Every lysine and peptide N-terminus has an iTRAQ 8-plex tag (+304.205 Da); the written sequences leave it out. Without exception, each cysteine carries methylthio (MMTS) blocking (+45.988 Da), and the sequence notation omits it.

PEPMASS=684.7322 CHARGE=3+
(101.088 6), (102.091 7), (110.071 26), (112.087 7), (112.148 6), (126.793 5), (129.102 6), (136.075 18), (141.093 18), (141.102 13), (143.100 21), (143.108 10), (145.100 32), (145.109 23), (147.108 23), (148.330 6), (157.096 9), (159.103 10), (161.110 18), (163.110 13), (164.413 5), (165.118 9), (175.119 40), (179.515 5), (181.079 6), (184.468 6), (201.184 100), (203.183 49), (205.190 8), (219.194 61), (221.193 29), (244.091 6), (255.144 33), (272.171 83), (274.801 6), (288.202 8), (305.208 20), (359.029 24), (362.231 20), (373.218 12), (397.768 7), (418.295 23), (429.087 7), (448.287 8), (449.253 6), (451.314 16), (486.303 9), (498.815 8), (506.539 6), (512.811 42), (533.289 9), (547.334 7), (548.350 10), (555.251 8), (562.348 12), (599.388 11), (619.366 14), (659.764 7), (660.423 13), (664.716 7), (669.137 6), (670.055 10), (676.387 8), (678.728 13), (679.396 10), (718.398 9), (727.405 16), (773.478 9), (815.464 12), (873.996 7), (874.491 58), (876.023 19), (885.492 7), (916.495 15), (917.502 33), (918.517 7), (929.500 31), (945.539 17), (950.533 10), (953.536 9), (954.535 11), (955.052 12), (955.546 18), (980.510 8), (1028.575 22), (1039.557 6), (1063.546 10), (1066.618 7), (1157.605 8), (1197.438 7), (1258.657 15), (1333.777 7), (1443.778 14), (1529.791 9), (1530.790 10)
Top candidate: GKTEVNESLLTPR (prob. 0.99)
Modified residues: only the fixed ones
Molecular formula: C75[13C]14H154N24[15N]2O28
Mass error: -4.3 ppm
Backbone bonds with an ion: 11 of 12
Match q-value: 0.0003
Precursor neutral mass: 2051.175 Da
Assignments: {"272.17": "y2", "512.81": "b4++", "175.12": "y1", "255.14": "y2-NH3", "929.50": "y8", "1028.58": "y9", "362.23": "b1", "727.41": "b8++", "1258.66": "y11", "619.37": "b6++", "678.73": "precursor-H2O+++", "562.35": "b5++", "815.46": "y7", "373.22": "y3", "599.39": "y5", "718.40": "b8-H2O++", "486.30": "y4", "1157.61": "y10", "448.29": "b3++", "397.77": "b2++", "112.09": "imm. R-NH3"}

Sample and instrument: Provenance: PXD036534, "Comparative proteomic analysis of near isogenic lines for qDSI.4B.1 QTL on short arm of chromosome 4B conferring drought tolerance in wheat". The sample was sourced from Triticum aestivum. Flag leaf protein extracted in SDS buffer, chloroform/methanol precipitated, trypsin digested, reduced/alkylated (TCEP/MMTS), iTRAQ 8-plex labelled and pooled; high-pH C18 fractionation into 12 fractions; nanoLC C18 on Q Exactive HF, data-dependent MS/MS. Conditions of this sample: strain: near-isogenic line pair qDSI.4B.1-8; material: flag leaf; time: 7 days after anthesis; fraction: 8. Peptides were produced with trypsin as the protease. Data acquired on Q Exactive HF.